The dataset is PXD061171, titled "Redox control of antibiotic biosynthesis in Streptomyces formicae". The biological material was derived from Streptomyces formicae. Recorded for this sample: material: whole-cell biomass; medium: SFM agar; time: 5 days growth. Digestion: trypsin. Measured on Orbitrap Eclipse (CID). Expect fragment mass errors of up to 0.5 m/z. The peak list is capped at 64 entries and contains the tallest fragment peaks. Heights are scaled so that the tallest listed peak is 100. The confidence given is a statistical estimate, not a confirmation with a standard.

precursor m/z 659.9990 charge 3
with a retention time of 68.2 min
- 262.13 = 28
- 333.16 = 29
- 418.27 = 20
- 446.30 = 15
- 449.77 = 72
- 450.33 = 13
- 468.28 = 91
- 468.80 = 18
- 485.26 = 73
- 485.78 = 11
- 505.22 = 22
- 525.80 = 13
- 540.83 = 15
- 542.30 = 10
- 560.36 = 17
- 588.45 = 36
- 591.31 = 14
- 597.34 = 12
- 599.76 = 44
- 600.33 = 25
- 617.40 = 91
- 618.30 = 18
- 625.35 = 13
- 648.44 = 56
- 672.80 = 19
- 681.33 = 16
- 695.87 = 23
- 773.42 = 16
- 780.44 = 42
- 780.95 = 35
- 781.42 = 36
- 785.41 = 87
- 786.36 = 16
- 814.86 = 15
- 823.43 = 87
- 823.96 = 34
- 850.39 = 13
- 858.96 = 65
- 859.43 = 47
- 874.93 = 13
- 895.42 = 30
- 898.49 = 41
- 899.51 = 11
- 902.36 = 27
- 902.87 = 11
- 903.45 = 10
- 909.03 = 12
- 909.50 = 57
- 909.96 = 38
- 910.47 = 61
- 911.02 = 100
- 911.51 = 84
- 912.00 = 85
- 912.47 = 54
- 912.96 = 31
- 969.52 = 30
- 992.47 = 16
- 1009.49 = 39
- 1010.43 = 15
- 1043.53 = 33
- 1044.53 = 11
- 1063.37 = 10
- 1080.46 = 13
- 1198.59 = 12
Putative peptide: (tmtpro)-YTSELANDYGNLASR 99%
PTMs: a TMTpro tag on the N-terminus; Molecular formula: C79[13C]7H133N21[15N]2O30; Calculated monoisotopic mass: 1976.9764 Da; Precursor error: -0.6 ppm; Intensity explained: 44%; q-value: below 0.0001; From protein: Methionine--tRNA ligase (metG, A0ABY3WHZ4); Order not shown by the fragments: T2-E4
Fragment annotation: {"262.13": "y2", "333.16": "y3", "446.30": "y4", "560.36": "y5", "617.40": "y6", "780.44": "y7", "895.42": "y8", "1009.49": "y9", "505.22": "y9 2+", "1080.46": "y10", "540.83": "y10 2+", "597.34": "y11 2+", "468.28": "b1", "785.41": "b4", "898.49": "b5", "969.52": "b6", "1198.59": "b8", "599.76": "b8 2+", "681.33": "b9 2+", "823.43": "b12 2+", "858.96": "b13 2+", "902.36": "b14 2+", "992.47": "y9-NH3", "542.30": "b7 2+ or y5-H2O", "618.30": "y6 isotope", "786.36": "b4 isotope", "899.51": "b5 isotope", "1010.43": "y9 isotope"}